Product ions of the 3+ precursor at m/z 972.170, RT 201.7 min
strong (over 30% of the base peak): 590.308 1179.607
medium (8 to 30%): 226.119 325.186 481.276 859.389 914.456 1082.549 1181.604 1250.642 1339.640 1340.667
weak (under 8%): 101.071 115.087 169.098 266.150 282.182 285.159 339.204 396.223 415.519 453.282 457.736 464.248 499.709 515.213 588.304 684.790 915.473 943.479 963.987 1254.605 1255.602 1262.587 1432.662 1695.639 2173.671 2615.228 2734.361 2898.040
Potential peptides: {"IGNPVPYNEGLGQPQVAPPAPAASPAASSR via the M+1 peak": "90%"}
PTMs: none | Cleavages seen: 8 of 29 | Precursor neutral mass: 2913.488 Da (M+1 peak)
Identified fragments:
* 101.071 = imm(Q)
* 169.098 = internal-AP
* 226.119 = internal-QP
* 266.150 = internal-APP
* 285.159 = b3
* 325.186 = internal-PQV
* 396.223 = internal-LGQP
* 453.282 = a5
* 457.736 = y10++
* 464.248 = b5-NH3
* 481.276 = b5
* 588.304 = y6
* 590.308 = y13++
* 914.456 = y10
* 1082.549 = y12
* 1179.607 = y13
* 1250.642 = y14
* 1339.640 = b13

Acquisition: The analysed material came from Homo sapiens. Sample conditions: material: formalin-fixed paraffin-embedded tumor tissue; clinical group: diffuse large B-cell lymphoma; mixed: patient tumor and super-SILAC cell line standard; extract: tryptic peptides, strong anion exchange fractionation. Cleavage enzyme: trypsin. Fragmented by HCD.